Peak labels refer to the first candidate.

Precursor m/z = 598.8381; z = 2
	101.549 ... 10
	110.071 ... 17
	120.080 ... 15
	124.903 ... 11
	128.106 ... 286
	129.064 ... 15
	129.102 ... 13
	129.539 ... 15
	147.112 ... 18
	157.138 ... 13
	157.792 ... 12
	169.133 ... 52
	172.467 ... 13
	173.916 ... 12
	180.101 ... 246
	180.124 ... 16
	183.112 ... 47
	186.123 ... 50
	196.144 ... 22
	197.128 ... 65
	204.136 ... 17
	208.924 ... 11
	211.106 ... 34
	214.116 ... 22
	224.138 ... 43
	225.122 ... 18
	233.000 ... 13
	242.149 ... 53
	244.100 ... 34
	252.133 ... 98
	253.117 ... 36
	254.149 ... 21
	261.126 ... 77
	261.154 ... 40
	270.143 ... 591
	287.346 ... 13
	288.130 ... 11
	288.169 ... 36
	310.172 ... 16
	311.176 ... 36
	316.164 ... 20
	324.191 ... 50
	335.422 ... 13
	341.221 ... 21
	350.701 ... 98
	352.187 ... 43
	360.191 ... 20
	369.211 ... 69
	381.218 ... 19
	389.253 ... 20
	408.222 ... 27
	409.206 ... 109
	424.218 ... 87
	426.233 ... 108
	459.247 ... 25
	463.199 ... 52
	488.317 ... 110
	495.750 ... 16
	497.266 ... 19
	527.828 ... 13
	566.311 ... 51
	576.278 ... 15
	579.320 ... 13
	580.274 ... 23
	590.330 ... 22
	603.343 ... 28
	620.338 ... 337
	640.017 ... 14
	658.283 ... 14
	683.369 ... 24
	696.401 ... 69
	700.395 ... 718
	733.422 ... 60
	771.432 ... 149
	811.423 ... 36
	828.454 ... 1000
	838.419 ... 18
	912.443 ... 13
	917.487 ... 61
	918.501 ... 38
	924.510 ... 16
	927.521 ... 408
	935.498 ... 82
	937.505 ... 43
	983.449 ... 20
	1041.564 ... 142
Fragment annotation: 828.454 [y8+]; 700.395 [y6+]; 270.143 [b2+]; 927.521 [y9+]; 128.106 [a1+]; 771.432 [y7+]; 1041.564 [y10+]; 488.317 [y4+]; 409.206 [b4-NH3+]; 426.233 [b4+]; 350.701 [y6++]; 252.133 [b2-H2O+]; 369.211 [b3+]; 242.149 [a2+]; 186.123 [NV-CO internal]; 352.187 [b3-NH3+]; 811.423 [y8-NH3+]; 253.117 [b2-NH3+]; 603.343 [y5+]; 408.222 [b4-H2O+]; 683.369 [y6-NH3+]; 214.116 [NV internal]; 341.221 [a3+]; 389.253 [y3+]; 497.266 [b5+]; 129.064 [GA internal]
Call: [+42.0106]-LNVGAPDVTLR
Estimated confidence: strong, 90%
PTMs: acetylation on the N-terminus
Chemical formula: C52H89N15O17
Error: +4.6 ppm
Protein's organism: Homo sapiens
Stretches of unproven order: T9-R11

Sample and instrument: The biological source of the sample is Homo sapiens. Proteolysis: trypsin. Fragmentation type: HCD.